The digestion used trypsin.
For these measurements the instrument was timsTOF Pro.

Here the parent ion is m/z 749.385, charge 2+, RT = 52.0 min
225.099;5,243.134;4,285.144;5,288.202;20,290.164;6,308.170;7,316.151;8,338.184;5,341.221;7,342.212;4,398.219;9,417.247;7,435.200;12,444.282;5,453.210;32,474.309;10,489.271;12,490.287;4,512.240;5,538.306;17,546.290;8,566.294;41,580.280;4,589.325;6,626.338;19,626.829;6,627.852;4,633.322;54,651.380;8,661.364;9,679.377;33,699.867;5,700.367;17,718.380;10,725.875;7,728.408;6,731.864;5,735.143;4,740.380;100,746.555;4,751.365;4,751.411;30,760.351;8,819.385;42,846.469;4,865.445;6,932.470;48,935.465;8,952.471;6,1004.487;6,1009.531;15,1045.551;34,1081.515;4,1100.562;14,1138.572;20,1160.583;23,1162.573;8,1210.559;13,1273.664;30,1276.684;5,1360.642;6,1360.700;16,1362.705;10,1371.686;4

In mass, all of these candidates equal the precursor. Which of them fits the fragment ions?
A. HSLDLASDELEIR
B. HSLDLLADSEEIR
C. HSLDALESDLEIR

HSLDLLADSEEIR, option B. Matched fragment ions of the b and y series: 13 for A, 19 for B and 11 for C.

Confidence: confident
Peaks accounted for: 225.099 (b2), 243.134 (internal EI), 288.202 (y2), 316.151 (internal SLD), 338.184 (b3), 417.247 (y3), 435.200 (b4-H2O), 453.210 (b4), 546.290 (y4), 566.294 (b5), 633.322 (y5), 651.380 (a6), 661.364 (b6-H2O), 679.377 (b6), 740.380 (parent-H2O(2+)), 819.385 (y7), 865.445 (b8), 932.470 (y8), 952.471 (b9), 1045.551 (y9), 1081.515 (b10), 1160.583 (y10), 1210.559 (b11), 1273.664 (y11), 1360.700 (y12)